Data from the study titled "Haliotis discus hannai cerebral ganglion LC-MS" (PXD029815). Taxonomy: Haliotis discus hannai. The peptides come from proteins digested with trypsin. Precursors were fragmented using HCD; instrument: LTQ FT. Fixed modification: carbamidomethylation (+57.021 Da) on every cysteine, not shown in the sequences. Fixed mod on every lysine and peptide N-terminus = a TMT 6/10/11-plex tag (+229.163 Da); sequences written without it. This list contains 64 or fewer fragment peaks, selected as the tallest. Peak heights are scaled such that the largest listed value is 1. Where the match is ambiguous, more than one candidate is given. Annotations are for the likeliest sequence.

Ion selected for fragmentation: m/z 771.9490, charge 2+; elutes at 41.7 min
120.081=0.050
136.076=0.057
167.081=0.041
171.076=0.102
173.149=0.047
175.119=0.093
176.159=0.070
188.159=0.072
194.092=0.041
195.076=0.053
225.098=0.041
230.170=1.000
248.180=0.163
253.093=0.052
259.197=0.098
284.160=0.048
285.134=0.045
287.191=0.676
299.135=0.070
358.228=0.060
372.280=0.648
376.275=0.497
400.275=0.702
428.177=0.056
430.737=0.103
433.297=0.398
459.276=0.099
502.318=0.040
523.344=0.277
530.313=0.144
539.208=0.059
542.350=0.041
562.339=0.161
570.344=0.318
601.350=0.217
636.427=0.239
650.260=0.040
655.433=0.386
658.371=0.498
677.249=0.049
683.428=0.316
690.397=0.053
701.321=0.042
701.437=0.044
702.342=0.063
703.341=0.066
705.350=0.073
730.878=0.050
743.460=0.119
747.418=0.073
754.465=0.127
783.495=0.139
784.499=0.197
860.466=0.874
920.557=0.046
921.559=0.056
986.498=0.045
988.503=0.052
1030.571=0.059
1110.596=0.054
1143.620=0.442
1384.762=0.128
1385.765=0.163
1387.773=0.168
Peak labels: tag ion 230.170, y6 860.466, b2 400.275, b1 287.191, a2 372.280, y1 376.275, y9 1143.620, y2 433.297, a5 655.433, b4 570.344, b5 683.428, y3 562.339, y6^2+ 430.737, internal P[Oxidation]G 171.076, a1 259.197, y5 747.418, internal P[Oxidation]GQ 299.135, y8 1030.571, internal P[Oxidation]GQE 428.177, b9 1110.596, y4 690.397, internal LP[Oxidation]G 284.160, a4 542.350
ID: GLP[Oxidation]GLP[Oxidation]GQEGK, probability 90%
Formula: C62[13C]8H117N15[15N]2O21
Monoisotopic mass: 1541.8819 Da
Matched intensity: 63%
Bonds covered: 10 of 10
Source protein: Type I collagen (A0A3G1ZIU1)
Residues: 394-404
Neutral mass: 1541.883 Da
Order not fixed by the main ion series: none